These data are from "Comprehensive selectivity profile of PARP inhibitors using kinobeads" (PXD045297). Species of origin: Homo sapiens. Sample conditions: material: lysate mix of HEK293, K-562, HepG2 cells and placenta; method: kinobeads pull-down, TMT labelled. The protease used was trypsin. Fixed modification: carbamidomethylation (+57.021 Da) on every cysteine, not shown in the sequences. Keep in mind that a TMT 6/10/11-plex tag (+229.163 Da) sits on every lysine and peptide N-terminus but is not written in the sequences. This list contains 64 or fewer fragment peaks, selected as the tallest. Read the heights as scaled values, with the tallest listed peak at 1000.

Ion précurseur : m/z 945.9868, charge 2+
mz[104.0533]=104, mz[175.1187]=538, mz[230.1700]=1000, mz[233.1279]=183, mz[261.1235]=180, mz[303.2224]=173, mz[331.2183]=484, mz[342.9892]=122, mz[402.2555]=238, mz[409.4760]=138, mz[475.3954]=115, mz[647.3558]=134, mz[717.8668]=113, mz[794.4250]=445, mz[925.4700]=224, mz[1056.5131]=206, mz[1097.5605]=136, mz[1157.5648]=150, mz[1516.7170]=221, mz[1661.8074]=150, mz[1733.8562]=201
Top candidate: TAGTSFMMTPYVVTR - 99%
Mods: only the fixed ones
Formula: C81[13C]4H136N19[15N]O24S2
Theoretical neutral mass: 1889.9582 Da
Bonds covered: 9 of 14
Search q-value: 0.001
Stretches of unproven order: G3-S5, P10-V12, V13-T14
Assigned peaks:
104.0533	Imm-M
175.1187	y1
230.1700	intact tag
233.1279	PY-CO internal
261.1235	PY internal
303.2224	a1
331.2183	b1
402.2555	b2
647.3558	b5
794.4250	b6
925.4700	b7
1056.5131	b8
1097.5605	y9
1157.5648	b9
1516.7170	b12